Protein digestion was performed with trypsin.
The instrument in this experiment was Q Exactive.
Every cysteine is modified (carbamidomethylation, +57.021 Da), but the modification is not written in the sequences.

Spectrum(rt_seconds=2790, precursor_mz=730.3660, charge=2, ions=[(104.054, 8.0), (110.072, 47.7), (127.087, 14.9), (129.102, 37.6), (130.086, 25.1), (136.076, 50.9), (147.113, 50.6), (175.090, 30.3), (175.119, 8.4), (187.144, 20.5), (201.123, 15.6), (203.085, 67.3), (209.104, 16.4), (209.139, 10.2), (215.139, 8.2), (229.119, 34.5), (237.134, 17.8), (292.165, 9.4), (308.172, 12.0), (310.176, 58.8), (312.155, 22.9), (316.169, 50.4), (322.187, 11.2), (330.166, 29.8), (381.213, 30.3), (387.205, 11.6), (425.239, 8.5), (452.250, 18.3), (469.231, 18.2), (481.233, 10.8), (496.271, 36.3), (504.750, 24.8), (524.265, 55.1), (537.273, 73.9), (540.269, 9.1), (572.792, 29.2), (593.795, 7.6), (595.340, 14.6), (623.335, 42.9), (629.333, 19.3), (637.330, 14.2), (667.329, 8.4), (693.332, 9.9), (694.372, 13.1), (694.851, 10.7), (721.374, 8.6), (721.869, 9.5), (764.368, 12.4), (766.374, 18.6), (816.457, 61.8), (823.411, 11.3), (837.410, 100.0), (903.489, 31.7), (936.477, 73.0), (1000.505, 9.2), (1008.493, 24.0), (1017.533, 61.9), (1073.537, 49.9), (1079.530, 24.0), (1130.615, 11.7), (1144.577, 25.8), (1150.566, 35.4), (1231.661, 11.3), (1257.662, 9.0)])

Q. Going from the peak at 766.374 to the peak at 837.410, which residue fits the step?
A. The separation is 71.036, consistent with alanine (A) at residue mass 71.037.

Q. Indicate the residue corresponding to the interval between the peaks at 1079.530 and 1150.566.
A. Between the peaks lies a gap of 71.036, matching alanine (A), for which the residue mass is 71.037.

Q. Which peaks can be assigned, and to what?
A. 147.113: y1 +K, 310.176: y2 +Y, 381.213: y3 +A, 452.250: y4 +A, 637.330: y6 +NA, 766.374: y7 +E, 837.410: y8 +A, 936.477: y9 +V, 1073.537: y10 +H, 537.273: y10++, 1144.577: y11 +A, 572.792: y11++, 1257.662: y12 +L, 629.333: y12++, 694.851: y13++ +M, 203.085: b2 +AM, 316.169: b3 +L, 387.205: b4 +A, 524.265: b5 +H, 623.335: b6 +V, 694.372: b7 +A, 823.411: b8 +E, 469.231: b9++ +N, 1008.493: b10 +A, 504.750: b10++, 1079.530: b11 +A, 540.269: b11++, 1150.566: b12 +A, 129.102: y1-H2O, 130.086: y1-NH3, 292.165: y2-H2O, 175.090: a2, 496.271: a5, 595.340: a6, 209.104: internal AH, 209.139: internal HV-CO, 237.134: internal HV, 308.172: internal AHV, 322.187: internal LAH, 104.054: Imm-M, 110.072: Imm-H, 136.076: Imm-Y

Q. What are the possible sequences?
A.
- AMLAHVAENAAAYK (prob. 90%)

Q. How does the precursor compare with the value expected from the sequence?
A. The calculated value is m/z 730.3717, and the resulting error is -7.9 ppm.

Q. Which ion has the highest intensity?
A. mz=837.410; ion=y8; description=the last 8 residues (AENAAAYK), charge 1+

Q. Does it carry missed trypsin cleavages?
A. None were missed.